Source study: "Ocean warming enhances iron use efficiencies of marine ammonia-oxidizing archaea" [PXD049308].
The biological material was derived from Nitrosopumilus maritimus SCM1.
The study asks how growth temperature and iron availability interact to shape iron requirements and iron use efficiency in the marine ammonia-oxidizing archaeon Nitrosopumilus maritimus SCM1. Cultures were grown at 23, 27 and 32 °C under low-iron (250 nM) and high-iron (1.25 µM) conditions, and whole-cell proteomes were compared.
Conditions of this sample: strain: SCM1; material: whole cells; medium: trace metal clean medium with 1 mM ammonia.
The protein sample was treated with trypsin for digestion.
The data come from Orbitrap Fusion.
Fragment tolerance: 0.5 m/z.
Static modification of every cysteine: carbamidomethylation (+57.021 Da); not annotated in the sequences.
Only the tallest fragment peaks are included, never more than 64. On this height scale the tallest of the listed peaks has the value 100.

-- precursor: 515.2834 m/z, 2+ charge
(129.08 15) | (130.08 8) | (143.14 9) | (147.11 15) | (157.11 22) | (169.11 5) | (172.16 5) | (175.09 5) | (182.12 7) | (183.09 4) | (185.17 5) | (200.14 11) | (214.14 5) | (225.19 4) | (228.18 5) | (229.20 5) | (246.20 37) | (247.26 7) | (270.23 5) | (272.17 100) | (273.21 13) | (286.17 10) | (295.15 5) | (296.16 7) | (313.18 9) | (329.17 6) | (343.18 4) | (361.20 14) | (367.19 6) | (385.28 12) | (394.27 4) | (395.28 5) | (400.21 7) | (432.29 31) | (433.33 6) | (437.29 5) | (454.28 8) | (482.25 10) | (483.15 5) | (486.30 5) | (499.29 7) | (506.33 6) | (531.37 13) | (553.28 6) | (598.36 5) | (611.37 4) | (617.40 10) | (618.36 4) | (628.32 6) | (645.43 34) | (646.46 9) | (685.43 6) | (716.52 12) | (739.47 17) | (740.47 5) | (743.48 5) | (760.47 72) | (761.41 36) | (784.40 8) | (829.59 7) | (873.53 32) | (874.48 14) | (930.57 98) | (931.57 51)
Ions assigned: 147.11 = y1 | 246.20 = y2 | 361.20 = y3 | 432.29 = y4 | 531.37 = y5 | 645.43 = y6 | 760.47 = y7 | 873.53 = y8 | 437.29 = y8++ | 930.57 = y9 | 157.11 = b2 | 270.23 = b3 | 385.28 = b4 | 499.29 = b5 | 598.36 = b6 | 784.40 = b8 | 228.18 = y2-H2O | 229.20 = y2-NH3 | 343.18 = y3-H2O | 628.32 = y6-NH3 | 743.48 = y7-NH3 | 367.19 = b4-H2O | 482.25 = b5-NH3 | 129.08 = a2 or y1-H2O | 506.33 = precursor-H2O++ | 433.33 = y4 iso1 | 646.46 = y6 iso1 | 761.41 = y7 iso1 | 874.48 = y8 iso1 | 931.57 = y9 iso1
Peptide call: VGLDNVADVK (prob. 99%)
PTMs: none | Formula: C44H76N12O16 | Calculated monoisotopic mass: 1028.5502 Da | Error: +2.0 ppm | Bonds covered: 9 of 9 | Protein: 3-hydroxypropionate--CoA ligase [ADP-forming] (Nmar_1309, A9A2G6) | Position in protein: 78-87 | Protein's organism: Nitrosopumilus maritimus | Observed mass: 1028.552 Da